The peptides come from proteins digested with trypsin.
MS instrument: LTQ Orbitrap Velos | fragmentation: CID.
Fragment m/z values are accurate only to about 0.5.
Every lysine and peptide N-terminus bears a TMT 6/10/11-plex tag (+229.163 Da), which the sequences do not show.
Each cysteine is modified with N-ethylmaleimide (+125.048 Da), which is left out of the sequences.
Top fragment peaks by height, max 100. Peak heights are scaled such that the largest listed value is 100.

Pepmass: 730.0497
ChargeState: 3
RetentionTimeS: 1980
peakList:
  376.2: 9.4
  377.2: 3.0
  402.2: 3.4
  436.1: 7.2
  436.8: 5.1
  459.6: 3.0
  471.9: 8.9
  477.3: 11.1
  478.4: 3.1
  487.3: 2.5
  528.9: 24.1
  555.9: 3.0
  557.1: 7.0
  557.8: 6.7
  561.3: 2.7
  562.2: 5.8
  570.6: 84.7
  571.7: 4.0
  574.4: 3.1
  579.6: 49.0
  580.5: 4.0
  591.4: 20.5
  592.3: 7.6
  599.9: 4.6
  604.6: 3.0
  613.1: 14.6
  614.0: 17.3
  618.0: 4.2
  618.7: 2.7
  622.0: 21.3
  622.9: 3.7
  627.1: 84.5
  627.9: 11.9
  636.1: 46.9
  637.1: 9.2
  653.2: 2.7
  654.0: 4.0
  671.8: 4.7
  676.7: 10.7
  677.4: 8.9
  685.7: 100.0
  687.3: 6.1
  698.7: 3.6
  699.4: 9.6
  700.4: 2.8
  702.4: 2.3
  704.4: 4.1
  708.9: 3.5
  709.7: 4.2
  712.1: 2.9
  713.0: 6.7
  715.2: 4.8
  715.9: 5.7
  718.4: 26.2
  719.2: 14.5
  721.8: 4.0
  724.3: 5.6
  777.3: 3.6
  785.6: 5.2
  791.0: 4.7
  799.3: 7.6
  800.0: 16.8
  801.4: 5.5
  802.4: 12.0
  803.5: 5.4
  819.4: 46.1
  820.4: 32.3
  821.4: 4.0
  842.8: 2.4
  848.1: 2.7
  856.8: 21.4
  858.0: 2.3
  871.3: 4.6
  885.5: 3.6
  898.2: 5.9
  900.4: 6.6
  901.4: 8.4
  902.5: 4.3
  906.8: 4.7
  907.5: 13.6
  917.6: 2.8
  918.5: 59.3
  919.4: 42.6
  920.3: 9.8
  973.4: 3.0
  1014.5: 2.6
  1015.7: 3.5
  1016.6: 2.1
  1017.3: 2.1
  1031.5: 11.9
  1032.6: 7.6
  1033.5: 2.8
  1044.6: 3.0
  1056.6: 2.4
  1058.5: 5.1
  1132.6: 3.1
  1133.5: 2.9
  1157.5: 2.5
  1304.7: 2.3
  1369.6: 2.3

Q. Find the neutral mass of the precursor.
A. 2187.127 Da; that is (m/z − 1.00728) times 3.

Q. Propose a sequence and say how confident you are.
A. FNAHGDANTIVCNTK
Probability: 99%
Close rivals: none

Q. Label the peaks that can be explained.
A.
| m/z | ion |
|---|---|
| 685.7 | b11 2+ |
| 570.6 | b9-H2O 2+ |
| 627.1 | b10-H2O 2+ |
| 918.5 | y5 |
| 579.6 | b9 2+ |
| 636.1 | b10 2+ |
| 819.4 | y4 |
| 919.4 | y5 isotope |
| 528.9 | b8 2+ |
| 856.8 | b13 2+ |
| 591.4 | y3 |
| 802.4 | y4-NH3 |
| 1031.5 | y6 |
| 477.3 | y2 |
| 699.4 | b4 |
| 376.2 | y1 |
| 471.9 | b7 2+ |
| 901.4 | y5-NH3 |
| 1032.6 | y6 isotope |
| 592.3 | y3 isotope |
| 801.4 | y4-H2O |
| 803.5 | y4-NH3 isotope |
| 902.5 | y5-NH3 isotope |
| 478.4 | y2 isotope |
| 574.4 | y3-NH3 |
| 1132.6 | y7 |
| 700.4 | b4 isotope |
| 1014.5 | y6-NH3 |
| 1157.5 | b9 |
| 1056.6 | b8 |
| 1369.6 | b11 |

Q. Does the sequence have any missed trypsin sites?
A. The peptide contains none.

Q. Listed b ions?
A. b4, b7, b8, b9, b10, b11 and b13.